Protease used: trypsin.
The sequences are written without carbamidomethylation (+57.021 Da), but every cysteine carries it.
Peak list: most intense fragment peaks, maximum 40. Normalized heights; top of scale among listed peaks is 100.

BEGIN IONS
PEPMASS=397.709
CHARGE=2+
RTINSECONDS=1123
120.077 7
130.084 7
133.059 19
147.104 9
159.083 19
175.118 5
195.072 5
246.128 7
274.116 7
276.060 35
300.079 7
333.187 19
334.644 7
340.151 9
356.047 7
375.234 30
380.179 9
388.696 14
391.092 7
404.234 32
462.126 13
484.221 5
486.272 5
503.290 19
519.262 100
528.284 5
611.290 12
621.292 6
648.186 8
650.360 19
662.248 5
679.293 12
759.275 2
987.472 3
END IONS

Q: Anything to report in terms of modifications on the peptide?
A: No modifications to list.

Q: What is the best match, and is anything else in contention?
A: GSFQVTR (confidence 0.90); KFGADEK (confidence 0.05)
Different peptides fit this precursor.

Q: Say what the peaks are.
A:
175.118,y1
375.234,y3
503.290,y4
650.360,y5
519.262,b5
486.272,y4-17
274.116,b3-18
388.696,precursor-18^2

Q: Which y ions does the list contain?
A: y1, y3, y4 and y5.

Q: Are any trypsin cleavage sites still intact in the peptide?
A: None.